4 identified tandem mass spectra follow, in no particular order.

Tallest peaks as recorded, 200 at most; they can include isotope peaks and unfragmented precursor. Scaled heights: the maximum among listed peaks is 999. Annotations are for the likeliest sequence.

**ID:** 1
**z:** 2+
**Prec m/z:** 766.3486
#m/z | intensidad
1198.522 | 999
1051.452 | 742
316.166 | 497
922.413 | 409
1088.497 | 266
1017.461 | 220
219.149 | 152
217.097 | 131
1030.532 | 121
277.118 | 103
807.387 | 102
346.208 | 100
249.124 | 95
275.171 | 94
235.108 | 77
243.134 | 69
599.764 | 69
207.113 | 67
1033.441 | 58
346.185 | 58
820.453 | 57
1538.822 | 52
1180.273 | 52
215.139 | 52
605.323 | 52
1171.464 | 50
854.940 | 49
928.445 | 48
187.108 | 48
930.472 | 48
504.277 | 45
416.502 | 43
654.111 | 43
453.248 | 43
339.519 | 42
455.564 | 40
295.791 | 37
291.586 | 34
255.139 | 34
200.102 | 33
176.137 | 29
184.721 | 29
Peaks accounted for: 187.108 internal SV; 200.102 internal AAG; 207.113 a2; 217.097 b2-H2O; 235.108 b2; 249.124 internal FE-CO; 275.171 y3; 277.118 internal FE; 316.166 b3-H2O; 346.208 y4; 504.277 y6; 599.764 y12^2; 605.323 y7; 807.387 y9; 922.413 y10; 1033.441 y11-H2O; 1051.452 y11; 1198.522 y12
Best match: FSVFEDDSTSAAGAK - very high
Molecular formula: C66H98N16O26
Precursor neutral mass: 1530.683 Da
Peptide ends: one end was not made by the enzyme

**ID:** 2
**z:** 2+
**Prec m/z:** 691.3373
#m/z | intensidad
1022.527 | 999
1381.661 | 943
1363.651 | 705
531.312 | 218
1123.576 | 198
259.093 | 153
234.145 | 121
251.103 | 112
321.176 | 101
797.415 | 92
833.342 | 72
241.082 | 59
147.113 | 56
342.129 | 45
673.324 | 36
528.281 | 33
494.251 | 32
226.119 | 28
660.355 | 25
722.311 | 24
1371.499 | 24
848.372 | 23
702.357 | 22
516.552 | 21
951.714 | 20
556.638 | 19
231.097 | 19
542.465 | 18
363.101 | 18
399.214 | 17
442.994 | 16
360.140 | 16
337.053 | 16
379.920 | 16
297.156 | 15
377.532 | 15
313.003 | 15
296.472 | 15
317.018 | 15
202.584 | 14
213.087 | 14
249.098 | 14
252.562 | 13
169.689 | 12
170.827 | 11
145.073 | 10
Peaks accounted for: 147.113 y1; 226.119 internal PQ; 231.097 a2; 234.145 y2; 241.082 b2-H2O; 259.093 b2; 321.176 y3; 342.129 b3-H2O; 360.140 b3; 399.214 y7^2; 531.312 y5; 660.355 y6; 702.357 internal PQHEPL; 722.311 b6; 797.415 y7; 833.342 b7-H2O; 1022.527 y9; 1123.576 y10; 1381.661 prec
Best match: EETPQHEPLSSK - high
Molecular formula: C58H92N16O23
Protein's organism: Mus musculus
Precursor neutral mass: 1380.660 Da

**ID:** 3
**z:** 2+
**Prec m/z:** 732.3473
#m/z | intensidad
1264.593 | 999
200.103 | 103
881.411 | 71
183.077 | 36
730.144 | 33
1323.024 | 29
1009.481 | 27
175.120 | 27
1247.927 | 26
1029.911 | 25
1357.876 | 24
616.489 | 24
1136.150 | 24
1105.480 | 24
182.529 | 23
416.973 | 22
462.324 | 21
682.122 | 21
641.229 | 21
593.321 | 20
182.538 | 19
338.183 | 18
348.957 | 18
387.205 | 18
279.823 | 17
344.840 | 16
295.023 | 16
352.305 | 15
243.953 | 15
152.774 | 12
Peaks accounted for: 175.120 y1; 183.077 b2-NH3; 200.103 b2; 338.183 y2; 881.411 y7; 1264.593 y11
Best match: AQPSAQNTEQAYR - high
Molecular formula: C60H94N20O23
Protein's organism: Mus musculus
Precursor neutral mass: 1462.680 Da
Peptide ends: one end was not made by the enzyme

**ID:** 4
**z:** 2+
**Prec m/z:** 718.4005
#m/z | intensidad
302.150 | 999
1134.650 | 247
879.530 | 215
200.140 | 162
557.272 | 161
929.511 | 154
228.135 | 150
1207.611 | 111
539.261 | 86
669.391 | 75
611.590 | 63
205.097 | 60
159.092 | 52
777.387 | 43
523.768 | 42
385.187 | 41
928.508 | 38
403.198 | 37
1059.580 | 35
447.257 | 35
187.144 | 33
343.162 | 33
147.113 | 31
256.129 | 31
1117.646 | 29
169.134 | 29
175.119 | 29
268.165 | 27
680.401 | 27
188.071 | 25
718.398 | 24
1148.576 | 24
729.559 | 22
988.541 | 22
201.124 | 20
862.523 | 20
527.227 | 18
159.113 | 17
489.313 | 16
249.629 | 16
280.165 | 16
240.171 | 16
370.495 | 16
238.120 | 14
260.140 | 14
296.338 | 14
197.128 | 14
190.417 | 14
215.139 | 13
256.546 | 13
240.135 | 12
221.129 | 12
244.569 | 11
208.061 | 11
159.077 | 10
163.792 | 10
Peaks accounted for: 159.077 internal GT; 159.092 W immonium; 169.134 internal PV-CO; 197.128 internal PV; 200.140 b2; 205.097 y1; 238.120 internal PGT-H2O; 256.129 internal PGT; 268.165 internal PVA; 280.165 b3-NH3; 302.150 y2; 385.187 y3-H2O; 403.198 y3; 539.261 y5-H2O; 557.272 y5; 669.391 b7; 718.398 prec^2; 879.530 b9; 1134.650 b12
Best match: AKPVATTPIPGTPW - high
Molecular formula: C68H106N16O18
Protein's organism: Mus musculus
Precursor neutral mass: 1434.786 Da
Peptide ends: one end was not made by the enzyme

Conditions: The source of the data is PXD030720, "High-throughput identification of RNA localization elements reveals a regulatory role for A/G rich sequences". Sample: Mus musculus. Cleaved with trypsin. Tandem mass spectra were obtained on Q Exactive HF. The peak lists were processed by MaxQuant, which moves fragments of known charge to their 1+ m/z.